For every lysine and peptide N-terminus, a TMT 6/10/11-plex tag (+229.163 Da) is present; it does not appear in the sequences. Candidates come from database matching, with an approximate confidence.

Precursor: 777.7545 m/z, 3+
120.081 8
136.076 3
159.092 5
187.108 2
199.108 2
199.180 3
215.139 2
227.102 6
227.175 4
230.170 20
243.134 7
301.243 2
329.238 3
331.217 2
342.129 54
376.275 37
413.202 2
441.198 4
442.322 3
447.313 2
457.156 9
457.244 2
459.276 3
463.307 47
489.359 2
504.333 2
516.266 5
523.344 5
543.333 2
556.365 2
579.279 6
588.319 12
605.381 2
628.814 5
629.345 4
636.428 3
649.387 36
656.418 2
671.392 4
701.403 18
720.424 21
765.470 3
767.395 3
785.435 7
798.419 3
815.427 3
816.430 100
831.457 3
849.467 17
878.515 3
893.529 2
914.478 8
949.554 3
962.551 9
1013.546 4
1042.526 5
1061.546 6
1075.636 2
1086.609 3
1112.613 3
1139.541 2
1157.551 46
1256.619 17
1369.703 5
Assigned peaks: 159.092 W immonium, 199.108 PE-CO internal, 199.180 LL-CO internal, 215.139 EL-CO internal, 227.102 PE internal, 227.175 LL internal, 230.170 intact tag, 243.134 EL internal, 331.217 b1, 342.129 DPE internal, 376.275 y1, 441.198 PEDV internal, 457.156 DPED internal, 459.276 b2, 463.307 y2, 588.319 b3, 649.387 y3, 701.403 b4, 720.424 y4, 798.419 b5-H2O, 816.430 b5, 831.457 y5-H2O, 849.467 y5, 962.551 y6, 1042.526 b7, 1075.636 y7, 1139.541 b8-H2O, 1157.551 b8, 1256.619 b9, 1369.703 b10
Sequence: TQELDPEDVLLEAWSK 99%
Modifications: only the fixed ones; Formula: C99[13C]8H169N21[15N]2O34; Theoretical neutral mass: 2330.2411 Da; Matched intensity: 81%; Bonds covered: 14 of 15; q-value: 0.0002

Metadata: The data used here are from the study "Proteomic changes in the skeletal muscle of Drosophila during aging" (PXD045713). organism=Drosophila melanogaster. Conditions of this sample: run type: fraction series; strain: w1118; material: thorax (skeletal muscle), male; mixed conditions: age 1 week and 8 weeks; fraction: 11. Digestion was done with trypsin. Instrument: Orbitrap Fusion (fragmentation by HCD).